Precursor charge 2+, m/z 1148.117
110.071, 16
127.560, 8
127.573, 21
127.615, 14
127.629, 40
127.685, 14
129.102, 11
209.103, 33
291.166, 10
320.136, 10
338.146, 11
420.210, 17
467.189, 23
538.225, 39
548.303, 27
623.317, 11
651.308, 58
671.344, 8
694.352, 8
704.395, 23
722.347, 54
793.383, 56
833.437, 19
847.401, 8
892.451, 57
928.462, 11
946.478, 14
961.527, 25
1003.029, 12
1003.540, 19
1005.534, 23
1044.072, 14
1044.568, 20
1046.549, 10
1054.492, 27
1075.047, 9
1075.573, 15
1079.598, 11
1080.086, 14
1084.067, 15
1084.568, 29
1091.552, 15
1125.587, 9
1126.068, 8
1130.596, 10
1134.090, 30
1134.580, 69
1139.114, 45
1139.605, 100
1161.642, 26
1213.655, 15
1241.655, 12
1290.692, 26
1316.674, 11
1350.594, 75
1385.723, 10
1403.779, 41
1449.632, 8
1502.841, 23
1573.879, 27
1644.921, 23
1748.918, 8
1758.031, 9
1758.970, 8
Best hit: HAEEALAAVLESIKEGVKESGK (99%)
Mods: none | Calculated mass: 2294.2118 Da | Explained intensity: 66% | Backbone bonds with an ion: 17 of 21 | Residues the ladder does not order: H1-A2, S12-I13, G16-V17, G21-K22
Peaks accounted for:
1139.61,precursor-NH3++
1134.58,b11
651.31,b6
892.45,b9
793.38,b8
722.35,b7
1139.11,precursor-H2O++
1403.78,y13
538.23,b5
209.10,b2
548.30,y5
1573.88,y15
1290.69,y12
1161.64,y11
961.53,y9
1644.92,y16
704.40,y7
1502.84,y14
467.19,b4
1005.53,b10
1044.57,y20++ isotope
833.44,y8
420.21,y4
110.07,imm. H
1044.07,y20++
1003.03,b19++
1316.67,b13-H2O
338.15,b3
623.32,a6
129.10,y1-H2O
291.17,y3
1046.55,b20++
320.14,b3-H2O
694.35,a7

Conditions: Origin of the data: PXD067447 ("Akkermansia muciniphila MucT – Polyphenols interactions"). The analysed material came from Akkermansia muciniphila ATCC BAA-835. Sample details: strain: MucT (ATCC BAA-835); material: cells; medium: basal medium; treatment: vehicle control; time: 12 h. Digestion protease: trypsin. Note that the data were acquired on Orbitrap Exploris 480 with HCD fragmentation.